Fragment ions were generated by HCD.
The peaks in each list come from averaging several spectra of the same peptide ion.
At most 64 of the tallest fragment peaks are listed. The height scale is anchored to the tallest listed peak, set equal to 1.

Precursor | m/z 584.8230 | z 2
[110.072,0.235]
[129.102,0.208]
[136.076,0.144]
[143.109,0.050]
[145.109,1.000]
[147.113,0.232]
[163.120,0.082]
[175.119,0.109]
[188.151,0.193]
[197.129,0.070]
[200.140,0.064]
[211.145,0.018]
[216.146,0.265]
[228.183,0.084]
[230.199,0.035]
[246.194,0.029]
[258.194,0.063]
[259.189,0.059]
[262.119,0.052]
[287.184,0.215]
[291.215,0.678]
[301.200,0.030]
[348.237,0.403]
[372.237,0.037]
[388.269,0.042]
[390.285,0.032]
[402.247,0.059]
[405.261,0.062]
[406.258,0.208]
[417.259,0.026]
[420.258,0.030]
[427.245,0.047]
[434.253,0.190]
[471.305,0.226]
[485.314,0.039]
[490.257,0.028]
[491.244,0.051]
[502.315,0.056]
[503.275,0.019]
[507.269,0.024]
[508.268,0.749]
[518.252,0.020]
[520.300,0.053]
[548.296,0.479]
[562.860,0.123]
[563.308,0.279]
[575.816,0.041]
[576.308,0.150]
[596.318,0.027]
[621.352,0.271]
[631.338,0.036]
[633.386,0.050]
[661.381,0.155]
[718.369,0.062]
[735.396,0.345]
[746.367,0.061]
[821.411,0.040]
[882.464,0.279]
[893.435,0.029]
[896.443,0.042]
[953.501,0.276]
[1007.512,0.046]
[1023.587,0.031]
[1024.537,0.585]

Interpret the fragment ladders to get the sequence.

The precursor ion at m/z 584.8230 carries charge 2+, so its neutral mass is 1167.631 Da.

y series from the C-terminal end, starting value H2O + H+ (19.018):
y1 291.215: +272.197 = K(+144.10)
y2 348.237: +57.022 = G
y ion 508.268: +160.031 = a gap that may be C + G (this step gives no order)
y ion 621.352: +113.084 = L/I
y ion 735.396: +114.044 = N
y ion 882.464: +147.068 = F
y ion 953.501: +71.037 = A
Last y ion to MH+: 215.14 = A with the terminal +144.10

b series | from N-terminus | start H+ (1.007):
b1 216.146: +215.139 = A with the terminal +144.10
b2 287.184: +71.038 = A
b3 434.253: +147.069 = F
b4 548.296: +114.043 = N
b5 661.381: +113.085 = L/I
b ion 821.411: +160.030 = a gap that may be C + G (this step gives no order)
Delta mass, final b ion to full peptide (MH+ minus water): 329.22 = a gap that may be G + K(+144.10) (this step gives no order)

The steps fix [+144.1021]-AAFNL<gap 160.030>GK[+144.1021], where a mass stands for residues that they leave open. Each L may be isoleucine.

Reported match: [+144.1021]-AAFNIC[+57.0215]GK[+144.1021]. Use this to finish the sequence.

C[+57.0215] weighs 160.031, for the gap of 160.030.
The whole peptide comes to 1167.631 Da, against 1167.631 measured.

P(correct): 0.99
Assigned peaks: 145.109: intact tag | 188.151: a1 | 216.146: b1 | 259.189: a2 | 262.119: internal FN | 287.184: b2 | 291.215: y1 | 348.237: y2 | 406.258: a3 | 434.253: b3 | 490.257: y3-H2O | 491.244: y3-NH3 | 508.268: y3 | 520.300: a4 | 548.296: b4 | 575.816: p-H2O++ | 576.308: p-NH3++ | 621.352: y4 | 633.386: a5 | 661.381: b5 | 718.369: y5-NH3 | 735.396: y5 | 821.411: b6 | 882.464: y6 | 953.501: y7